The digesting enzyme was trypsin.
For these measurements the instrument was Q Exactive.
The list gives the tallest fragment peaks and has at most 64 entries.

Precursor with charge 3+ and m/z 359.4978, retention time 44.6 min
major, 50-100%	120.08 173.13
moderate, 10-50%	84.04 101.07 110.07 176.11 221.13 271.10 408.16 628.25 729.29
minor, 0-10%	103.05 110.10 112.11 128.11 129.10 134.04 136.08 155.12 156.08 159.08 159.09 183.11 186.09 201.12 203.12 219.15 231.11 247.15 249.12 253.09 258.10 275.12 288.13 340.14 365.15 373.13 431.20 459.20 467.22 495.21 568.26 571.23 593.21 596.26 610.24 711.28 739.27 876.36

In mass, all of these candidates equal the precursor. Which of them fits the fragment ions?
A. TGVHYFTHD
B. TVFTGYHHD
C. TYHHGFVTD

B
Matching the b and y ions to the spectrum gives 3 for A, 9 for B and 2 for C.

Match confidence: 99%
Interpreted peaks:
* 110.07 = imm(H)
* 120.08 = imm(F)
* 134.04 = y1
* 136.08 = imm(Y)
* 159.08 = int TG
* 173.13 = a2
* 183.11 = b2-H2O
* 201.12 = b2
* 221.13 = int FT-CO
* 231.11 = int FT-H2O
* 249.12 = int FT
* 253.09 = y2-H2O
* 271.10 = y2
* 275.12 = int HH
* 365.15 = y6^2
* 408.16 = y3
* 459.20 = int TGYH
* 495.21 = int GYHH
* 571.23 = y4
* 610.24 = y5-H2O
* 628.25 = y5
* 711.28 = y6-H2O
* 729.29 = y6
* 876.36 = y7